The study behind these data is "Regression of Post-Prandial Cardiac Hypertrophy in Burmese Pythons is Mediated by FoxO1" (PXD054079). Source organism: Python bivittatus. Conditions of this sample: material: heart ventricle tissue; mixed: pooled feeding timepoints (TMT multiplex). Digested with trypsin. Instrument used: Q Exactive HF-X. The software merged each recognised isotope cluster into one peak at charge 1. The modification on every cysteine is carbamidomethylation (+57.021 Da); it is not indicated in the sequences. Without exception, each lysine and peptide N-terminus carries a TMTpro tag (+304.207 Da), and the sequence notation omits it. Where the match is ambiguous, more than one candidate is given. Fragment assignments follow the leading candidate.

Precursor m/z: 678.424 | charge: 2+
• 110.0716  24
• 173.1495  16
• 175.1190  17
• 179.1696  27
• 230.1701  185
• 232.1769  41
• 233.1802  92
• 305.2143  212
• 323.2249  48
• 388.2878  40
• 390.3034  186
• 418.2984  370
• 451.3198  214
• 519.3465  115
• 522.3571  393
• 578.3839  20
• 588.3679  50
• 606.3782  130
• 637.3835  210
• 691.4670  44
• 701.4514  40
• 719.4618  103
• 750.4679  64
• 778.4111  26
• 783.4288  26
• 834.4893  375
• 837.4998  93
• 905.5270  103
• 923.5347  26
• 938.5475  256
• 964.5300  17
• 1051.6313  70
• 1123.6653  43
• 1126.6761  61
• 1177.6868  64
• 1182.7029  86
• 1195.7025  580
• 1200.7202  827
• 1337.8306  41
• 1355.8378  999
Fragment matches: y1 +K 451.32; y2 +A 522.36; y3 +D 637.38; y4 +I 750.47; y5 +S 837.50; y6 +T 938.55; b1 +I 418.30; b2 +T 519.35; b3 +S 606.38; b4 +I 719.46; b5 +D 834.49; b6 +A 905.53; b3-18 588.37; b4-18 701.45; a1 390.30; a3 578.38; a4 691.47; precursor 1355.84; tag ion 305.21
Suggested sequence: ITSIDAK
ID confidence: 0.99
Monoisotopic mass: 1354.8317 Da
Share of listed intensity explained: 63%
Bonds covered: 6 of 6
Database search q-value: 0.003
Protein match: Bifunctional glutamate/proline--tRNA ligase (EPRS, A0A9F5IZ24)
Protein's organism: Python bivittatus
Precursor neutral mass: 1354.833 Da
Order not fixed by the main ion series: none